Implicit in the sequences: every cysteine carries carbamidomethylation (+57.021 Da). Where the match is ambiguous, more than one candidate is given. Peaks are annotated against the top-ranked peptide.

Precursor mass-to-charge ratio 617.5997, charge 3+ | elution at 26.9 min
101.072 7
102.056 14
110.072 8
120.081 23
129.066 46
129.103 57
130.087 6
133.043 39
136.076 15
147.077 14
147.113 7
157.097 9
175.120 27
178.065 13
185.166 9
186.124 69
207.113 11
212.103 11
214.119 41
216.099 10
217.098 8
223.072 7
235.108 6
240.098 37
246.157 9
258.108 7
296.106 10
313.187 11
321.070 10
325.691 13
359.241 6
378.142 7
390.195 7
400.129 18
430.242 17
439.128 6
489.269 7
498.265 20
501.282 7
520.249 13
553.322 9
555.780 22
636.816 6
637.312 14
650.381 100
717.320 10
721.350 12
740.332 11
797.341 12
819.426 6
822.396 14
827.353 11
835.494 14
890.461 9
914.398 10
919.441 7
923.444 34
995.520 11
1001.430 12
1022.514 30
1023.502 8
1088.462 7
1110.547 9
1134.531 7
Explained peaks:
y6	650.381
imm(C(cam))	133.043
b2-H2O	240.098
y1	175.120
y10²⁺	555.780
y9²⁺	498.265
b3-H2O	400.129
imm(Y)	136.076
a1	102.056
y8	835.494
y11²⁺	637.312
y6²⁺	325.691
y13²⁺	797.341
y9	995.520
y12²⁺	717.320
y2	246.157
y5	553.322
y10	1110.547
imm(H)	110.072
b2	258.108
imm(Q)	101.072
y3	359.241
internal-CYN(+0.98)	439.128
Match: EQCCYN(+0.98)CGKPGHLAR (99%)
Elemental formula: C74H115N25O25S3
Calculated monoisotopic mass: 1849.7658 Da
Precursor error: +6.2 ppm
Cleavages seen: 11 of 14
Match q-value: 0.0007
From protein: CCHC-type zinc finger nucleic acid binding protein (CNBP, P62633)
Residues: 95-109
Organism: Homo sapiens
Order not shown by the fragments: E1-Q2, G8-K9, G11-H12

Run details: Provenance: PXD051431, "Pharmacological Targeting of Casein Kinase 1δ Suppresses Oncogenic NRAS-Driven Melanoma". The material is from Homo sapiens. Experimental condition: strain: SK-MEL-103; material: cells; treatment: bait: empty vector (FLAG-S); extract: tandem affinity purification (anti-FLAG then S-protein). Proteolysis was carried out with trypsin. Instrument = Q Exactive; fragmentation = HCD.